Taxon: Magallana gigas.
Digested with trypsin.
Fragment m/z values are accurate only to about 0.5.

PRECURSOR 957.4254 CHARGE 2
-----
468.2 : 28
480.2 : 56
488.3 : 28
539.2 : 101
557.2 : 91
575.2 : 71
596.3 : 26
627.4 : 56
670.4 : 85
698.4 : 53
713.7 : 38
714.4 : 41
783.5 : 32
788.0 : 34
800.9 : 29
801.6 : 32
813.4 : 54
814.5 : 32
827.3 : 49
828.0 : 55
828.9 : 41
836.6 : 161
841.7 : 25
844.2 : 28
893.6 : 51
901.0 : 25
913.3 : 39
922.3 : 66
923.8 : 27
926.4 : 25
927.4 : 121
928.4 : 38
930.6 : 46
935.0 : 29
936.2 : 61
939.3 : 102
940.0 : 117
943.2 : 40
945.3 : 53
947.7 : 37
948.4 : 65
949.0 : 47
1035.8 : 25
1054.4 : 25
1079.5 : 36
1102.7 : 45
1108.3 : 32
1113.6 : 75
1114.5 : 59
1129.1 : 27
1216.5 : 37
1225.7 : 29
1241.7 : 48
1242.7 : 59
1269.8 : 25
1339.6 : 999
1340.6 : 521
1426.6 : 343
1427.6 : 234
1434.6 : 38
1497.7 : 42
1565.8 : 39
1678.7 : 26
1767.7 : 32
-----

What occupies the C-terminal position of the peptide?
The residue is lysine (K).

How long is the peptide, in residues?
Number of residues: 17.

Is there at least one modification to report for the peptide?
No, none to report.

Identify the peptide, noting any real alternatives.
1. LESSASPEWNDAFMMAK (confident, 99%)

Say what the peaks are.
y_4 = 480.2 | b_5 = 488.3 | b_6-H2O or y_9++ = 557.2 | b_6 = 575.2 | y_5 = 627.4 | y_11++ = 670.4 | y_6 = 698.4 | b_8-H2O = 783.5 | y_7 = 813.4 | y_7 isotope = 814.5 | y_15++ = 836.6 | y_16++ = 901.0 | y_8 = 927.4 | y_8 isotope = 928.4 | y_9 = 1113.6 | y_9 isotope = 1114.5 | b_11 = 1216.5 | y_10 = 1242.7 | y_11 = 1339.6 | y_11 isotope = 1340.6 | y_12 = 1426.6 | y_12 isotope = 1427.6 | b_13 = 1434.6 | y_13 = 1497.7 | b_14 = 1565.8 | b_15-H2O = 1678.7 | b_16 = 1767.7

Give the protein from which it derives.
CD109 antigen (CGI_10023706, K1QTV1), residues 1747 to 1763; the same sequence is also encoded elsewhere (other genes: 1).

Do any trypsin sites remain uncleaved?
No, none.